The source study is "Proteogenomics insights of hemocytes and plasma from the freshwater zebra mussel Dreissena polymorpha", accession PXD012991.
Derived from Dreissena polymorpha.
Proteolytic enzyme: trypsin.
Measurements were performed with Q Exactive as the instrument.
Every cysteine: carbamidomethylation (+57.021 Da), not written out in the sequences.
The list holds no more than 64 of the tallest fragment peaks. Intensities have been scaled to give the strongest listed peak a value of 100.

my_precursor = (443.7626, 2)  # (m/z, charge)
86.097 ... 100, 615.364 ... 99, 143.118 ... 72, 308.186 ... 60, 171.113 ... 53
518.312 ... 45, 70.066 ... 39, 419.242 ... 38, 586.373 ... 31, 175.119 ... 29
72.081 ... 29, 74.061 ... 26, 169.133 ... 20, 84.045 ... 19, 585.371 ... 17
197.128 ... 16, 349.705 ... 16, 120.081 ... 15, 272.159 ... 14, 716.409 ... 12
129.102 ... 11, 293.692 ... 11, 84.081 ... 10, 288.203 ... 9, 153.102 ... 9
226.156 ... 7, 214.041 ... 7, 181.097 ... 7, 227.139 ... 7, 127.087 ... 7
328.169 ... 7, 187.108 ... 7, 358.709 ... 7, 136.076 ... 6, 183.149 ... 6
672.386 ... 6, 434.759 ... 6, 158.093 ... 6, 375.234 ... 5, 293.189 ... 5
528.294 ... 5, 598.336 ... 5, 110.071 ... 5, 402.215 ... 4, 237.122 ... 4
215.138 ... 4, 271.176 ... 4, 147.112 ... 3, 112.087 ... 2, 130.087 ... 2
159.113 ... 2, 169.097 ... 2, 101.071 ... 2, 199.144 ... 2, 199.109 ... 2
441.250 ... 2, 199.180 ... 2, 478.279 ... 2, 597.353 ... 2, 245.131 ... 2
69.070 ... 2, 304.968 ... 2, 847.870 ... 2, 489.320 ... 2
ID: GLTPVMLR 99%
Explained intensity: 77% | Backbone bonds with an ion: 6 of 7 | Protein match: Mitochondrial carnitine/acylcarnitine carrier protein (DPMN_120426, A0A9D4JS36) | Residues whose order the peaks leave open: G1-L2
Peak assignments: 86.097 is Imm-L/I, 615.364 is y5, 143.118 is a2, 308.186 is y5++, 171.113 is b2, 518.312 is y4, 70.066 is Imm-P, 419.242 is y3, 175.119 is y1, 72.081 is Imm-V, 74.061 is Imm-T, 169.133 is internal-PV-CO, 197.128 is internal-PV, 349.705 is y6-H2O++, 272.159 is b3, 716.409 is y6, 288.203 is y2, 153.102 is b2-H2O, 181.097 is internal-TP-H2O, 328.169 is internal-PVM, 358.709 is y6++, 434.759 is precursor-H2O++, 158.093 is y1-NH3, 598.336 is y5-NH3, 402.215 is y3-NH3, 215.138 is internal-LT, 271.176 is y2-NH3, 112.087 is Imm-R-NH3, 199.109 is internal-TP, 441.250 is internal-PVML, 245.131 is internal-ML